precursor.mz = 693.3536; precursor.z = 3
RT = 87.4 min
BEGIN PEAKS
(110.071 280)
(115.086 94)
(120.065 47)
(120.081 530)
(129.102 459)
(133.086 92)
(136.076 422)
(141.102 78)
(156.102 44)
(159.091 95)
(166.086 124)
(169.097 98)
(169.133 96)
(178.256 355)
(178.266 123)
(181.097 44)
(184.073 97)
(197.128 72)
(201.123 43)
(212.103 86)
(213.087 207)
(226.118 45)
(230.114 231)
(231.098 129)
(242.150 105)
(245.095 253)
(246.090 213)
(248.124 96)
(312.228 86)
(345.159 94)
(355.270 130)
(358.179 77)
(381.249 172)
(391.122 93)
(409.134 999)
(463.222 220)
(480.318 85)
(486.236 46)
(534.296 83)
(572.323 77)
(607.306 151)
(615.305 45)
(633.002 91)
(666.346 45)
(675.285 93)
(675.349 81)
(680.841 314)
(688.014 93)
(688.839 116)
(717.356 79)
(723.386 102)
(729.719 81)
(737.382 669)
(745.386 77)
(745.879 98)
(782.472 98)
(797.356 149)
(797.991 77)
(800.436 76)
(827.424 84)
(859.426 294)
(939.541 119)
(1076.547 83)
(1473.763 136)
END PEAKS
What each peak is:
y1 +T 120.07
y2 +Q 248.12
b2 +MN 246.09
b3 +V 345.16
b5 +KV 572.32
b7 +LD 800.44
b9 +FE 1076.55
b10++ +H 607.31
b11++ +F 680.84
b12 +L 1473.76
b12++ 737.38
b14++ +PM[Oxidation] 859.43
y2-H2O 230.11
y2-NH3 231.10
internal LPM[Oxidation] 358.18
internal PM[Oxidation]LQ 486.24
H immonium 110.07
F immonium 120.08
Call: MNVKVLDFEHFLPM[Oxidation]LQT
Chance of being right: 0.98
Competing matches: -
Elemental formula: C95H148N22O26S2; Explained intensity: 36%; Backbone bonds with an ion: 11 of 16; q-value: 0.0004; Protein match: Myosin light polypeptide 6 (MYL6, P60660); Position in protein: 60-76; Protein's organism: Homo sapiens

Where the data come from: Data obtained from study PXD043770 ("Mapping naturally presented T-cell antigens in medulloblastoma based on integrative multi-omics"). The analysed material came from Homo sapiens. The sample: material: brain tumor tissue; clinical group: medulloblastoma; extract: HLA class II immunoprecipitation (Tü39 and L243). Protease: none. MS instrument: Orbitrap Fusion Lumos | fragmentation: HCD.